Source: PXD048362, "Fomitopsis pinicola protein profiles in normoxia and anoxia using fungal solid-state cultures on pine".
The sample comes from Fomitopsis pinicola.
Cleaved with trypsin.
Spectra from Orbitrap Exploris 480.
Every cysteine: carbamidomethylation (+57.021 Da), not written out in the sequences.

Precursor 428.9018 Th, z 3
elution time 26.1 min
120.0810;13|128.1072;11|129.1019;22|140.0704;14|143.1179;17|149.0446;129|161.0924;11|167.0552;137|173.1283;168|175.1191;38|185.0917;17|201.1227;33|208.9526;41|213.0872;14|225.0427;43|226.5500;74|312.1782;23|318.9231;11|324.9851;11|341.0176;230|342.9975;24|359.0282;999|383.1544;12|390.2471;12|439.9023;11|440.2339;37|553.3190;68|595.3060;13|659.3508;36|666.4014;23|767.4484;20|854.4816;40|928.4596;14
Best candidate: TVETSTLLQHR (near certain)
Formula: C54H93N17O19; Calculated mass: 1283.6834 Da; Error: +0.2 ppm; Matched intensity: 19%; Cleavages seen: 8 of 10; Precursor neutral mass: 1283.684 Da
What each peak is:
120.0810;13 "unassigned"|128.1072;11 "unassigned"|129.1019;22 "unassigned"|140.0704;14 "unassigned"|143.1179;17 "unassigned"|149.0446;129 "unassigned"|161.0924;11 "unassigned"|167.0552;137 "unassigned"|173.1283;168 "a2"|175.1191;38 "y1"|185.0917;17 "unassigned"|201.1227;33 "b2"|208.9526;41 "unassigned"|213.0872;14 "unassigned"|225.0427;43 "unassigned"|226.5500;74 "unassigned"|312.1782;23 "y2"|318.9231;11 "unassigned"|324.9851;11 "unassigned"|341.0176;230 "unassigned"|342.9975;24 "unassigned"|359.0282;999 "unassigned"|383.1544;12 "unassigned"|390.2471;12 "unassigned"|439.9023;11 "unassigned"|440.2339;37 "y3"|553.3190;68 "y4"|595.3060;13 "unassigned"|659.3508;36 "unassigned"|666.4014;23 "y5"|767.4484;20 "y6"|854.4816;40 "y7"|928.4596;14 "unassigned"